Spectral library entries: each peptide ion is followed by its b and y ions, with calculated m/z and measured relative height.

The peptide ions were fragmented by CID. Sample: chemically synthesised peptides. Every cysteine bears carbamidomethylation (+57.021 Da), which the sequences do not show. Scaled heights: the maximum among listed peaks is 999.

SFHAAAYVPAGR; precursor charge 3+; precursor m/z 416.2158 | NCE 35
152.092 1 y3²⁺
175.119 8 y1
200.619 447 y4²⁺
222.106 1 b4²⁺
232.140 24 y2
235.108 14 b2
250.153 35 y5²⁺
257.624 1 b5²⁺
293.143 1 b6²⁺
303.178 71 y3
331.685 7 y6²⁺
367.203 18 y7²⁺
372.167 7 b3
374.674 64 b7²⁺
400.230 999 y4
424.208 334 b8²⁺
438.240 1 y9²⁺
443.204 4 b4
472.735 14 b9²⁺
499.299 23 y5
506.770 1 y10²⁺
508.253 12 b10²⁺
514.241 10 b5
536.764 2 b11²⁺
580.304 1 y11²⁺
585.278 20 b6
662.362 2 y6
733.399 2 y7
748.341 206 b7
804.436 1 y8
847.410 182 b8

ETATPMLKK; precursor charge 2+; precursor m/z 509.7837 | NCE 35
147.113 18 y1
231.098 36 b2
260.170 2 y4²⁺
275.208 57 y2
302.135 13 b3
308.696 38 y5²⁺
359.220 67 y6²⁺
388.292 40 y3
394.739 92 y7²⁺
403.182 36 b4
436.731 59 b8²⁺
445.262 214 y8²⁺
500.235 17 b5
519.332 26 y4
616.385 999 y5
631.276 14 b6
717.433 150 y6
744.360 26 b7
788.470 251 y7
872.455 62 b8
889.518 17 y8

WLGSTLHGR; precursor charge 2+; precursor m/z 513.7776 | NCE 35
175.119 7 y1
232.140 47 y2
241.645 3 y4²⁺
292.169 7 y5²⁺
300.171 159 b2
335.685 6 y6²⁺
357.192 38 b3
364.196 176 y7²⁺
369.199 93 y3
398.211 5 b7²⁺
420.738 88 y8²⁺
444.224 11 b4
482.283 76 y4
545.272 7 b5
583.331 77 y5
658.356 14 b6
670.363 66 y6
727.385 999 y7
795.415 52 b7
840.469 57 y8
852.436 8 b8

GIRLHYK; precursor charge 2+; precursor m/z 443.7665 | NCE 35
147.113 168 y1
171.113 17 b2
280.663 7 y4²⁺
289.182 95 b5²⁺
310.176 431 y2
327.214 91 b3
358.714 59 y5²⁺
370.714 356 b6²⁺
415.256 847 y6²⁺
440.298 2 b4
560.319 69 y4
577.357 999 b5
716.420 26 y5
740.420 776 b6
829.504 15 y6

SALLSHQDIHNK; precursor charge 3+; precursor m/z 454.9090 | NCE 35
131.081 16 y2²⁺
147.113 1 y1
159.076 58 b2
256.153 22 y4²⁺
261.156 7 y2
272.160 52 b3
305.171 1 b6²⁺
313.666 1 y5²⁺
369.201 2 b7²⁺
377.696 4 y6²⁺
385.245 19 b4
398.215 11 y3
446.225 23 y7²⁺
472.277 3 b5
483.256 2 b9²⁺
489.741 204 y8²⁺
511.299 10 y4
546.283 215 y9²⁺
551.786 8 b10²⁺
602.825 999 y10²⁺
608.807 9 b11²⁺
609.336 9 b6
626.326 4 y5
638.344 36 y11²⁺
737.394 1 b7
754.384 3 y6
852.421 9 b8
891.443 1 y7
965.505 1 b9
978.475 1 y8